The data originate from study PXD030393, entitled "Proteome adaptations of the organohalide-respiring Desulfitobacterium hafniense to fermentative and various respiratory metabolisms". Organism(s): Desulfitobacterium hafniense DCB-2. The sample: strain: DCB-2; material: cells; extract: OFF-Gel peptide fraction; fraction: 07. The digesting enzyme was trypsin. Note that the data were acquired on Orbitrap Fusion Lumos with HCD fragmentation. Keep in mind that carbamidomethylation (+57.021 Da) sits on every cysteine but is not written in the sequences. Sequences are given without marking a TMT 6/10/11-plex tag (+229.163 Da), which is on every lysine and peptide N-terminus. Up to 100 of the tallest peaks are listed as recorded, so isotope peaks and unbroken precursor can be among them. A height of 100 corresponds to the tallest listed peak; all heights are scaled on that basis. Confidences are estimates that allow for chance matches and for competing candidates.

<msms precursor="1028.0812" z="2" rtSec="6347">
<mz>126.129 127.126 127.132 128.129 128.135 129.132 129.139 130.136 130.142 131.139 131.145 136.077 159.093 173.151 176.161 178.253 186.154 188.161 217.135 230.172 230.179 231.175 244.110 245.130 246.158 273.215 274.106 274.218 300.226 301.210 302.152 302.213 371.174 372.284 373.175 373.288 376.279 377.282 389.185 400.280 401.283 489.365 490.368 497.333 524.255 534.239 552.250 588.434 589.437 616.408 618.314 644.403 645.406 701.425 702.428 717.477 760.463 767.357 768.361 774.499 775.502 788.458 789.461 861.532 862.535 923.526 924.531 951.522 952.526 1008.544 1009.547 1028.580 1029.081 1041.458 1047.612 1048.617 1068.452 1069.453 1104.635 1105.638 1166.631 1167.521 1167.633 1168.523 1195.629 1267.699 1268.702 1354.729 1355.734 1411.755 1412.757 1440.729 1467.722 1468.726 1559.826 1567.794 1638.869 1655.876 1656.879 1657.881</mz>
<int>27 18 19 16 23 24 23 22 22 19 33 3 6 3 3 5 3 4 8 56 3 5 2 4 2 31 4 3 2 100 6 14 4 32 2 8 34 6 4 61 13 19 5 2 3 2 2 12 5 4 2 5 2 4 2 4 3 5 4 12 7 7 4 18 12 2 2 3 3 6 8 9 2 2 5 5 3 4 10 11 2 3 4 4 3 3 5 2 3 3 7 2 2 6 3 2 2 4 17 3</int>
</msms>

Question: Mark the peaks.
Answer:
ion	m/z
y1	376.279
y2	489.365
y3	588.434
y4	717.477
y5	774.499
y6	861.532
y7	1047.612
y8	1104.635
y9	1267.699
y10	1354.729
y11	1411.755
y13	1655.876
b1	301.210
b2	400.280
b3	497.333
b4	644.403
b5	701.425
b6	788.458
b7	951.522
b8	1008.544
b12	1467.722
a1	273.215
a2	372.284
a4	616.408
a6	760.463
a7	923.526
int. PF-CO	217.135
int. GW	244.110
int. PF	245.130
int. SGE	274.106
int. PFG	302.152
int. SGEV	373.175
int. PFGS	389.185
int. PFGSY	552.250
immonium Y	136.077
immonium W	159.093
tag ion	230.172
reporter ion	126.129
reporter ion	127.126
reporter ion	127.132
reporter ion	128.129
reporter ion	128.135
reporter ion	129.132
reporter ion	129.139
reporter ion	130.136
reporter ion	130.142
reporter ion	131.139
reporter ion	131.145
tag ion isotope	231.175
a1 isotope	274.218
b1 isotope	302.213
a2 isotope	373.288
y1 isotope	377.282
b2 isotope	401.283
y2 isotope	490.368
y3 isotope	589.437
b4 isotope	645.406
b5 isotope	702.428
y5 isotope	775.502
b6 isotope	789.461
y6 isotope	862.535
a7 isotope	924.531
b7 isotope	952.526
b8 isotope	1009.547
y7 isotope	1048.617
y8 isotope	1105.638

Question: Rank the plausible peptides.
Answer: AVPFGSYGWSGEVIK
Certainty: 0.99

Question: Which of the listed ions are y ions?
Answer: y1, y2, y3, y4, y5, y6, y7, y8, y9, y10, y11 and y13.